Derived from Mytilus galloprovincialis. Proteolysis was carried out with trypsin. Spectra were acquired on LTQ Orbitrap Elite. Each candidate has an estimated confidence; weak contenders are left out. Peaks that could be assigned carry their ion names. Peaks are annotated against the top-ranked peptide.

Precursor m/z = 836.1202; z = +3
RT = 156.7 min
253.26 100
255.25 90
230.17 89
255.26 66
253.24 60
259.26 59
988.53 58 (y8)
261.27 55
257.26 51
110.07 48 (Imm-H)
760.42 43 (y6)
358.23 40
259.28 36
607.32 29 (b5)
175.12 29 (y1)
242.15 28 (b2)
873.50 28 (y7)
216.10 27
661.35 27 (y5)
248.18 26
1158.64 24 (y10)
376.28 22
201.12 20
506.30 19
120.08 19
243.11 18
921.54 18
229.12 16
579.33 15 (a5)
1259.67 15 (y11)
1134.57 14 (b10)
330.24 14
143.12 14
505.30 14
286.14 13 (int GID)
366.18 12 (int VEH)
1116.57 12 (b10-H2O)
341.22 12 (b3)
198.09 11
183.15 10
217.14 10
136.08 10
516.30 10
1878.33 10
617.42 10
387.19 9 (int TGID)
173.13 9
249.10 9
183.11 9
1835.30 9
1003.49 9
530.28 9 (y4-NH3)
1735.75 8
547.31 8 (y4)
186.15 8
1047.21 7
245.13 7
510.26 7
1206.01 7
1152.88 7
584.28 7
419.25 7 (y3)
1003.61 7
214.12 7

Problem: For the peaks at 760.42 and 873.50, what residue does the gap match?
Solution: It works out to 113.08, which fits leucine or isoleucine (L/I) (residue mass 113.08).

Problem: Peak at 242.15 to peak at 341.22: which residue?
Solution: That is a gap of 99.07, so it matches valine (V) (residue mass 99.07).

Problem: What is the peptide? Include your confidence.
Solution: {"LQVEHPITESITGIDIVNQMIR": "99%"}